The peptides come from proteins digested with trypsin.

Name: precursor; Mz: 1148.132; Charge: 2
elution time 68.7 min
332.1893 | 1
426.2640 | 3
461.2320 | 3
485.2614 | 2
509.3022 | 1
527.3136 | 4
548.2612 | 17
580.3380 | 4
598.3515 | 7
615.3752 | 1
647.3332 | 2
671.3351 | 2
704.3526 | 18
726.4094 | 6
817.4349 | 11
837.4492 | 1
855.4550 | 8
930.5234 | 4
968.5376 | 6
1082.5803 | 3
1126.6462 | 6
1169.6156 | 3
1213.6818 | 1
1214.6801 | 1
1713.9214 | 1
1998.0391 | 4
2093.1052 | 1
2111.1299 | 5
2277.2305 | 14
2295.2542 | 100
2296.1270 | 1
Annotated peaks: 332.1893 -> y4 | 461.2320 -> y5 | 548.2612 -> y6 | 647.3332 -> y7 | 704.3526 -> y8 | 817.4349 -> y9 | 930.5234 -> y10 | 1126.6462 -> y12 | 1213.6818 -> y13 | 1998.0391 -> y20 | 2111.1299 -> y21 | 426.2640 -> b4 | 527.3136 -> b5 | 598.3515 -> b6 | 726.4094 -> b7 | 855.4550 -> b8 | 968.5376 -> b9 | 1082.5803 -> b10 | 1169.6156 -> b11 | 2093.1052 -> y21-H2O | 509.3022 -> b5-H2O | 580.3380 -> b6-H2O | 837.4492 -> b8-H2O | 2295.2542 -> precursor | 1214.6801 -> y13 iso1
Proposed sequence: AILQTAQELNSPVILGVSEGAGK [0.99]
Modified residues: none
Elemental formula: C100H171N27O34
Share of listed intensity explained: 91%
Neutral mass: 2294.249 Da
Order not fixed by the main ion series: A1-I2, P12-V13, G20-K23